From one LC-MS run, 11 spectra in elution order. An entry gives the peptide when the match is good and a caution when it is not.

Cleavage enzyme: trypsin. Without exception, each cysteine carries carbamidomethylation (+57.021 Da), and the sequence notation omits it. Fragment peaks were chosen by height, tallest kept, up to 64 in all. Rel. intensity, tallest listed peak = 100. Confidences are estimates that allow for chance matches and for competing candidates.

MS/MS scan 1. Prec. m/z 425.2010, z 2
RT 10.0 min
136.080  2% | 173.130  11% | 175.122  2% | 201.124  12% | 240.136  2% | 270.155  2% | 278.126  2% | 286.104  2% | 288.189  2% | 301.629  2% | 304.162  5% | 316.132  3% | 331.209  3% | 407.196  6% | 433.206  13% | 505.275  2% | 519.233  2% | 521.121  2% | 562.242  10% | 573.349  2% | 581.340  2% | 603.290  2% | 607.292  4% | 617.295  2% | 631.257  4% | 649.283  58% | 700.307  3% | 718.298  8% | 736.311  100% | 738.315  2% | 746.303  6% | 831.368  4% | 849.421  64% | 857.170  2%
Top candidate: ISSEEER, probability 99%
Elemental formula: C33H56N10O16
Matched peaks:
| m/z | ion |
|---|---|
| 173.130 | a2 |
| 175.122 | y1 |
| 201.124 | b2 |
| 304.162 | y2 |
| 433.206 | y3 |
| 562.242 | y4 |
| 649.283 | y5 |
| 718.298 | y6-H2O |
| 736.311 | y6 |

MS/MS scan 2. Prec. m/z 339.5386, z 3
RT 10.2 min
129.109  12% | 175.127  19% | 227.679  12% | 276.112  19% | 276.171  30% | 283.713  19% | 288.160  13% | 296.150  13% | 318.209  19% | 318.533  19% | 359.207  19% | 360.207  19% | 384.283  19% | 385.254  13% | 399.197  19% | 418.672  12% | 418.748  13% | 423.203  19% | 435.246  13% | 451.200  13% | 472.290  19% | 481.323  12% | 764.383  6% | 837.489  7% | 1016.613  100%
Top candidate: VRKPLM(ox)TR, probability 90%
Elemental formula: C43H81N15O11S
Matched peaks:
| m/z | ion |
|---|---|
| 276.171 | y2 |
| 318.209 | p-CH4SO+++ |
| 359.207 | y3-CH4SO |
| 423.203 | y3 |
| 472.290 | y4-CH4SO |
| 481.323 | b4 |

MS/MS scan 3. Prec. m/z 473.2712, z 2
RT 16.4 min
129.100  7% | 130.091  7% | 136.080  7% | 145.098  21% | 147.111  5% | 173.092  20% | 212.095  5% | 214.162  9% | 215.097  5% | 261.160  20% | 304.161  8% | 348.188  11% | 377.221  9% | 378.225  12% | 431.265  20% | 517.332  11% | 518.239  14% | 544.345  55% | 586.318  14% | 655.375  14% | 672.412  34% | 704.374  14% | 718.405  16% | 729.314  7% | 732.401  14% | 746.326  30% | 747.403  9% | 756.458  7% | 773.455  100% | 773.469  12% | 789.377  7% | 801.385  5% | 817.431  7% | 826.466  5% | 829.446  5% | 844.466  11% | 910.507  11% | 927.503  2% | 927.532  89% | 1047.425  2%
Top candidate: TATQLAVNK, probability 99%
Elemental formula: C40H72N12O14
Matched peaks:
| m/z | ion |
|---|---|
| 145.098 | a2 |
| 147.111 | y1 |
| 173.092 | b2 |
| 261.160 | y2 |
| 378.225 | y7-H2O++ |
| 431.265 | y4 |
| 544.345 | y5 |
| 586.318 | b6 |
| 655.375 | y6-NH3 |
| 672.412 | y6 |
| 773.455 | y7 |
| 826.466 | y8-H2O |

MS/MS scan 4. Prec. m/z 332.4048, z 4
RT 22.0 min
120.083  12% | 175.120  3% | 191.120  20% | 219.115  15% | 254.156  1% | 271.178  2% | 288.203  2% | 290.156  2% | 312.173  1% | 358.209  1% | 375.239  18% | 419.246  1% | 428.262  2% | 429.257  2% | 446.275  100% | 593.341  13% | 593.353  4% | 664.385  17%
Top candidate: DAVHYGGWEHR, probability 60%
Matched peaks:
| m/z | ion |
|---|---|
| 175.120 | y1 |
| 312.173 | y2 |

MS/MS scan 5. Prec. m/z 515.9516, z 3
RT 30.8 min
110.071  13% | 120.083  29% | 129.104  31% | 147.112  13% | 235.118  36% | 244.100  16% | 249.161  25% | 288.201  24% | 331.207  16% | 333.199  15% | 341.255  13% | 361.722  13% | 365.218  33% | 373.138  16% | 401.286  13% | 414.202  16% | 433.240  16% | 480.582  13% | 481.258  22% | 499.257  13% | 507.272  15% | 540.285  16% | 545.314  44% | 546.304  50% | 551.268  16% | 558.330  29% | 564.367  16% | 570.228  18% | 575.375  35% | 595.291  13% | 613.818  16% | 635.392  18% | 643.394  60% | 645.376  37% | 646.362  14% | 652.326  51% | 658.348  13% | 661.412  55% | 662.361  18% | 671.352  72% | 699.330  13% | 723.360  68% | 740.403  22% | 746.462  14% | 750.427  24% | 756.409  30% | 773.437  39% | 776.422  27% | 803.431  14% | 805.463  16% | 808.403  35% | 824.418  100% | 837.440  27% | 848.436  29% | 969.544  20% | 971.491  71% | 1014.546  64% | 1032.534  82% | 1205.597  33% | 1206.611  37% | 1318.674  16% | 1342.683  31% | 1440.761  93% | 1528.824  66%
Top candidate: KVIPHFTATADAFK, probability 99%
Elemental formula: C73H112N18O19
Matched peaks:
| m/z | ion |
|---|---|
| 110.071 | imm H |
| 120.083 | imm F |
| 129.104 | y1-H2O |
| 147.112 | y1 |
| 341.255 | b3 |
| 361.722 | b6++ |
| 365.218 | y3 |
| 558.330 | b5-NH3 |
| 575.375 | b5 |
| 652.326 | y6 |
| 723.360 | y7 |
| 805.463 | b7-H2O |
| 824.418 | y8 |
| 971.491 | y9 |
| 1205.597 | y11 |
| 1206.611 | y11 iso1 |
| 1318.674 | y12 |

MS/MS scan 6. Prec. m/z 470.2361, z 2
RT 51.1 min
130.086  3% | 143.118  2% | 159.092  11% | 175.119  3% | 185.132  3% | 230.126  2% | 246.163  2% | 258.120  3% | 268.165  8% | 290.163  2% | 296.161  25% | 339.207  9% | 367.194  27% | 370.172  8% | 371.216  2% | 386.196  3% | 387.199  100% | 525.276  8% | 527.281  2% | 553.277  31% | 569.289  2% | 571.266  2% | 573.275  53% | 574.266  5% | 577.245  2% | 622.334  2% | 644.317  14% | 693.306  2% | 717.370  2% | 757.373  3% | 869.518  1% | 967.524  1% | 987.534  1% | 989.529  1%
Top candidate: (pyro)-QALAWPDR, probability 98%
Elemental formula: C43H62N12O12
Matched peaks:
| m/z | ion |
|---|---|
| 159.092 | imm W |
| 175.119 | y1 |
| 268.165 | a3 |
| 296.161 | b3 |
| 367.194 | b4 |
| 370.172 | y3-NH3 |
| 387.199 | y3 |
| 553.277 | b5 |
| 573.275 | y4 |
| 644.317 | y5 |

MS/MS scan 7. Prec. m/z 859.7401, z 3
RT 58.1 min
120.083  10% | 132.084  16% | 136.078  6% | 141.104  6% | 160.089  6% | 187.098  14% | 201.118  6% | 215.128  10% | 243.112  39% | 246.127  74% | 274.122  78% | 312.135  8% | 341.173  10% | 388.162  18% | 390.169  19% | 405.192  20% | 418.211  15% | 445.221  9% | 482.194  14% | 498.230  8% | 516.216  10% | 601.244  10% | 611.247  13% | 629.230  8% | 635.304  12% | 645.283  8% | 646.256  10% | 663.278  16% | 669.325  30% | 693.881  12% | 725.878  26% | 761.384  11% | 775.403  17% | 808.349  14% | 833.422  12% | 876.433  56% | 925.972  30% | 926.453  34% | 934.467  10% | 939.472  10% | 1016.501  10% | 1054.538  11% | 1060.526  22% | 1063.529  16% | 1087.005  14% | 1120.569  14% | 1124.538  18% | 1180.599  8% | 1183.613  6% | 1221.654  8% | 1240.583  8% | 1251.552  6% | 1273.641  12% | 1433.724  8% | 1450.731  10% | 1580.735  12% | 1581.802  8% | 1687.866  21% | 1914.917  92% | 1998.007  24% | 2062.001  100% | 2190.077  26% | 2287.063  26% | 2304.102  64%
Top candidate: SWNQFYSDVLGRPTTLTEMM(ox)GK, probability 50%; SWNQFYSDVLGRPTTLTEM(ox)MGK, probability 40%
Positional isomers that this scan does not fully resolve.
Matched peaks (top candidate):
| m/z | ion |
|---|---|
| 120.083 | imm F |
| 136.078 | imm Y |
| 246.127 | a2 |
| 274.122 | b2 |
| 388.162 | b3 |
| 418.211 | y4-CH4SO |
| 516.216 | b4 |
| 611.247 | y5 |
| 645.283 | b5-H2O |
| 646.256 | b5-NH3 |
| 663.278 | b5 |
| 669.325 | y12++ |
| 725.878 | y13++ |
| 761.384 | y7-CH4SO |
| 775.403 | y14++ |
| 808.349 | b6-H2O |
| 876.433 | y16++ |
| 1060.526 | y10-CH4SO |
| 1087.005 | y19-NH3++ |
| 1124.538 | y10 |
| 1240.583 | b10 |
| 1433.724 | y13-NH3 |
| 1450.731 | y13 |
| 1687.866 | y16-CH4SO |
| 1914.917 | y17 |
| 1998.007 | y18-CH4SO |
| 2062.001 | y18 |
| 2190.077 | y19 |
| 2287.063 | y20-NH3 |
| 2304.102 | y20 |

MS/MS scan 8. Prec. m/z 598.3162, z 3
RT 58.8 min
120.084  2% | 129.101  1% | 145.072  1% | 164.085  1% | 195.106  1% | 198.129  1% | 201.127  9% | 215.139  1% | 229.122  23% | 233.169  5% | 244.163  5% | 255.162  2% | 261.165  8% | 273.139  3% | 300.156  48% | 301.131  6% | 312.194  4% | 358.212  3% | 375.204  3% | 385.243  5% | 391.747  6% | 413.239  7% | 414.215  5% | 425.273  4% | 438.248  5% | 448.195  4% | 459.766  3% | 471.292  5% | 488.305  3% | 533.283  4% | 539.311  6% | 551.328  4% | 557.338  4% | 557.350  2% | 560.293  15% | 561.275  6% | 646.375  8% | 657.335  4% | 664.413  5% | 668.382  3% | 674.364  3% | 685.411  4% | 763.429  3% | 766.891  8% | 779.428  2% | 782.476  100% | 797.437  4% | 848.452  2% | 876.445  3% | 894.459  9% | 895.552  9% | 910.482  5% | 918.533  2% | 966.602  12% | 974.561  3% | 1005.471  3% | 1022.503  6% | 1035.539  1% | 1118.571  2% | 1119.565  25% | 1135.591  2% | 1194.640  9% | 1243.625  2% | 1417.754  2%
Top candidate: LFDWIPQNDLLGHPK, probability 90%
Elemental formula: C85H125N21O22
Matched peaks:
| m/z | ion |
|---|---|
| 129.101 | y1-H2O |
| 233.169 | a2 |
| 244.163 | y2 |
| 438.248 | y4 |
| 551.328 | y5 |
| 657.335 | b5-H2O |
| 664.413 | y6 |
| 766.891 | y13++ |
| 779.428 | y7 |
| 876.445 | y8-NH3 |
| 1417.754 | y12 |

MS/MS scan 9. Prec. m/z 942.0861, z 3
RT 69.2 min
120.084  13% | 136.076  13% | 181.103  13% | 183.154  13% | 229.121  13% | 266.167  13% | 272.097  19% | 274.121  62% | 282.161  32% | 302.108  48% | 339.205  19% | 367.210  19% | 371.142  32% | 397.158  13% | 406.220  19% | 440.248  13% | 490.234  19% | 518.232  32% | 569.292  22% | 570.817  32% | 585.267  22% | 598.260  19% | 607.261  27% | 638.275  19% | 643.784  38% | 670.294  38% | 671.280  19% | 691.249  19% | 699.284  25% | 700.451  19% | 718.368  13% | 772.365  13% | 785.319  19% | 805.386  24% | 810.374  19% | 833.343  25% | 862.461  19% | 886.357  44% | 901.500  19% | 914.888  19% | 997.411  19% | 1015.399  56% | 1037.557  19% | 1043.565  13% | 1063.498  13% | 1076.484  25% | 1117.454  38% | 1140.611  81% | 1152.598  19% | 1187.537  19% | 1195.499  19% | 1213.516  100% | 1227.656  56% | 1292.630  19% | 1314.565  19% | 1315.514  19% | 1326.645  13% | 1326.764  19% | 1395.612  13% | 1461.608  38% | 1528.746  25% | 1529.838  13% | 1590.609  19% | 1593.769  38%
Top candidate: DWSFYILAHTEFTPTETDTYACR, probability 90%
Elemental formula: C128H178N30O41S
Matched peaks:
| m/z | ion |
|---|---|
| 136.076 | imm Y |
| 274.121 | a2 |
| 302.108 | b2 |
| 371.142 | b3-H2O |
| 598.260 | y10-H2O++ |
| 607.261 | y10++ |
| 670.294 | y5 |
| 671.280 | a5 |
| 699.284 | b5 |
| 785.319 | y6 |
| 886.357 | y7 |
| 914.888 | y15++ |
| 997.411 | y8-H2O |
| 1015.399 | y8 |
| 1063.498 | y18++ |
| 1195.499 | y10-H2O |
| 1213.516 | y10 |
| 1314.565 | y11 |
| 1461.608 | y12 |

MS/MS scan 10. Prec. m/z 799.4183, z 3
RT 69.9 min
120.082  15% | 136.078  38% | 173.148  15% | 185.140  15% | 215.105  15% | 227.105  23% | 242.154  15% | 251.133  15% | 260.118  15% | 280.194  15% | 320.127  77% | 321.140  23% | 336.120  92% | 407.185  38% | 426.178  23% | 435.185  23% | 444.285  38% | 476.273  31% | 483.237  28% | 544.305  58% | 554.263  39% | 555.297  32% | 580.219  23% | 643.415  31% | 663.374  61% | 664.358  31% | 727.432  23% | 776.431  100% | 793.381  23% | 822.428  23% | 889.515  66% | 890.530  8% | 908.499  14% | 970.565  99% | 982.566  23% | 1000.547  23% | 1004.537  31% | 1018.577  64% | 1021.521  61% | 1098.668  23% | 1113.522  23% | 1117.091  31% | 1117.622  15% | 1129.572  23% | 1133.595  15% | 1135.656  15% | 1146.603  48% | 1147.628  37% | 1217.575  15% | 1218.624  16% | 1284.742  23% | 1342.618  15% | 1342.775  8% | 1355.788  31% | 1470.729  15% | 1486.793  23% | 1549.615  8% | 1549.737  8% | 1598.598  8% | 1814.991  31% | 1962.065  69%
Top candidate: YGDVFSLQMAWKPMVVINGLK, probability 90%
Elemental formula: C112H174N26O28S2
Matched peaks:
| m/z | ion |
|---|---|
| 120.082 | imm F |
| 336.120 | b3 |
| 435.185 | b4 |
| 643.415 | y6 |
| 970.565 | y9 |
| 1098.668 | y10 |
| 1117.091 | y20++ |
| 1284.742 | y11 |
| 1355.788 | y12 |
| 1814.991 | y16 |
| 1962.065 | y17 |

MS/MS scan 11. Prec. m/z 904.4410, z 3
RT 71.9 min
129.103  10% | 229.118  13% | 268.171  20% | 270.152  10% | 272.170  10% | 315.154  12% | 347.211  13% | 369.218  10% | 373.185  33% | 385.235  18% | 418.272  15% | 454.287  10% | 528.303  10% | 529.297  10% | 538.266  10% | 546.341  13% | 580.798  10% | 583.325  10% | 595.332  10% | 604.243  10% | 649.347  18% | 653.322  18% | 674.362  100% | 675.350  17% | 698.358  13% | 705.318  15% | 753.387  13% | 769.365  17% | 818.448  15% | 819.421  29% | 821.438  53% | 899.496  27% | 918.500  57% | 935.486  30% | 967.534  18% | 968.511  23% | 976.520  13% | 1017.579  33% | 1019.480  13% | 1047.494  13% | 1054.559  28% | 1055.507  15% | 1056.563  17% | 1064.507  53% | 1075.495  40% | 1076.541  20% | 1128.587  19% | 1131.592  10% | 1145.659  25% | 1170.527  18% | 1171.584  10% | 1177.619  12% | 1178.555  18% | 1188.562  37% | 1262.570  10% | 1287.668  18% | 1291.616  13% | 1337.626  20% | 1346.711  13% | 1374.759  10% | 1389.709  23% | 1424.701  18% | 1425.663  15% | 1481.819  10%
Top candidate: FKGDQELQEIVSCIENFPSAFPR, probability 90%
Elemental formula: C121H183N31O38S
Matched peaks:
| m/z | ion |
|---|---|
| 272.170 | y2 |
| 538.266 | b9++ |
| 580.798 | y10-NH3++ |
| 674.362 | y6 |
| 705.318 | b6 |
| 821.438 | y7 |
| 935.486 | y8 |
| 1019.480 | b17++ |
| 1047.494 | y9-NH3 |
| 1064.507 | y9 |
| 1075.495 | b9 |
| 1171.584 | b10-NH3 |
| 1177.619 | y10 |
| 1287.668 | b11 |
| 1337.626 | y11 |